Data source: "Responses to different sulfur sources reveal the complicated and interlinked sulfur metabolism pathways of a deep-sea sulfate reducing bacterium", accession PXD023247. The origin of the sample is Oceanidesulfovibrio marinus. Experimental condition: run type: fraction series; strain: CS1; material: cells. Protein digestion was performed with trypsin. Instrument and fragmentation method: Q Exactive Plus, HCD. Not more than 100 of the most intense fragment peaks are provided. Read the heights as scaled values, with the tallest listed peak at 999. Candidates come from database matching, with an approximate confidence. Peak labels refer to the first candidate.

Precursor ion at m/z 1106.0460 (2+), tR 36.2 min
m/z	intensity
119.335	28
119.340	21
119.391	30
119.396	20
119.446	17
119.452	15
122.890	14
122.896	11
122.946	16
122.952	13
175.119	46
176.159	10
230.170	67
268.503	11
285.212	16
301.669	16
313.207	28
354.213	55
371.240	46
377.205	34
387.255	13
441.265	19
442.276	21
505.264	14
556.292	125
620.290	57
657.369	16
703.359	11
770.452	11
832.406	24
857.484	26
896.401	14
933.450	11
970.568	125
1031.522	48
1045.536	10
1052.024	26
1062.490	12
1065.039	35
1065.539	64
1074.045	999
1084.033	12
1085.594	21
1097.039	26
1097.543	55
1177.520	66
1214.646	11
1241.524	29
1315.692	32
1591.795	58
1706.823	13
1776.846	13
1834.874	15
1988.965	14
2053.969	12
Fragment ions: 175.12: y1 +R, 371.24: y3 +PV, 442.28: y4 +A, 657.37: y6 +NT, 770.45: y7 +L, 857.48: y8 +S, 970.57: y9 +I, 1085.59: y10 +D, 1214.65: y11 +E, 1315.69: y12 +T, 1591.80: y14 +FE, 1706.82: y15 +D, 1834.87: y16 +Q, 377.21: b1 +[TMT6plex]-M[Oxidation], 505.26: b2 +Q, 620.29: b3 +D, 896.40: b5 +FE, 1241.52: b8 +TED, 354.21: y3-NH3, 441.27: b2-CH4SO, 556.29: b3-CH4SO, 703.36: b4-CH4SO, 832.41: b5-CH4SO, 933.45: b6-CH4SO, 1062.49: b7-CH4SO, 1177.52: b8-CH4SO, 1776.85: b14-CH4SO, 1074.05: prec-CH4SO++, 1097.04: prec-H2O++, 230.17: tag ion, 1097.54: prec-H2O++ isotope
Candidate: [TMT6plex]-M[Oxidation]QDFETEDISLNTAPVR - about even, 50%; alternatively [TMT6plex]-M[Oxidation]QDFETEDLSLNTAPVR - about even, 50%